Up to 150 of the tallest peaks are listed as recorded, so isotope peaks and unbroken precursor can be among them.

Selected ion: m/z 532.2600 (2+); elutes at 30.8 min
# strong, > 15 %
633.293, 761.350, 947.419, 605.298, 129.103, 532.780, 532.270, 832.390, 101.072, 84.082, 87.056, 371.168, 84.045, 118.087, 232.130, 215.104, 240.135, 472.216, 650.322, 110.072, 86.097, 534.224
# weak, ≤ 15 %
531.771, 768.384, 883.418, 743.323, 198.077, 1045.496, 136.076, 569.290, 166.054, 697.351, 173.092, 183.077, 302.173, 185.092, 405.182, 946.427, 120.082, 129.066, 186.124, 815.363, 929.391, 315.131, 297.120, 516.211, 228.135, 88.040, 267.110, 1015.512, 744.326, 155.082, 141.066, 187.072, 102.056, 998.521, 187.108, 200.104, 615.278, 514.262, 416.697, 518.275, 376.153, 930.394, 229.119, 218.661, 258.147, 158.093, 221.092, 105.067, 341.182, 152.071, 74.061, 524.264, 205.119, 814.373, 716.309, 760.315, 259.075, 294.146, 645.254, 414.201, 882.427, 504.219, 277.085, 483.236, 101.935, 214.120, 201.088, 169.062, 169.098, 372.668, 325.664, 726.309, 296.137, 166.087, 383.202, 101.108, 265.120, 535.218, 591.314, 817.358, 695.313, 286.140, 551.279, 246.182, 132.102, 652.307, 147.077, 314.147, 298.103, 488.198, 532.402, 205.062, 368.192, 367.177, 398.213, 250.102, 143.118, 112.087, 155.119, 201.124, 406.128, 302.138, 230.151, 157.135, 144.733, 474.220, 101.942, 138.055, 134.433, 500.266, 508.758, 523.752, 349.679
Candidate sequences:
1. KEM(+15.99)EVQANV | 99%
Modifications: oxidation on M3; Chemical formula: C43H74N12O17S; Monoisotopic mass: 1062.5016 Da; Precursor mass error: +3.7 ppm; Protein: Plexin-A1 (PLXNA1, Q9UIW2); Taxon: Homo sapiens; Residues the ladder does not order: K1-E2
Identified fragments: 118.087 y(1) +V, 232.130 y(2) +N, 258.147 b(2) +KE, 405.182 b(3) +M(+15.99), 534.224 b(4) +E, 633.293 b(5) +V, 761.350 b(6) +Q, 832.390 b(7) +A, 416.697 b(7)++, 946.427 b(8) +N, 214.120 y(2)-H2O, 215.104 y(2)-NH3, 286.140 y(3)-NH3, 414.201 y(4)-NH3, 240.135 b(2)-H2O, 341.182 b(3)-CH4SO, 516.211 b(4)-H2O, 615.278 b(5)-H2O, 697.351 b(6)-CH4SO, 372.668 b(6)-NH3++, 814.373 b(7)-H2O, 815.363 b(7)-NH3, 101.108 a(1), 230.151 a(2), 605.298 a(5), 523.752 p-NH3++, 314.147 QAN internal, 376.153 M(+15.99)EV internal, 406.128 EM(+15.99)E internal, 84.045 imm(E-H2O), 84.082 imm(K-NH3), 87.056 imm(N), 101.072 imm(Q), 102.056 imm(E)

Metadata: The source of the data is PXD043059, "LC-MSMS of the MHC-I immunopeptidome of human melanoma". Source organism: Homo sapiens. Tissue or cell lysis in CHAPS buffer, MHC I immunoprecipitation with W6/32 antibody beads, acid elution, C18 stage-tip peptide isolation; nanoLC-MS/MS on Orbitrap (Q Exactive HF / HF-X), positive mode, data-dependent acquisition. Sample conditions: extract: MHC class I immunoprecipitated peptides. The experiment did not involve protease digestion of the sample.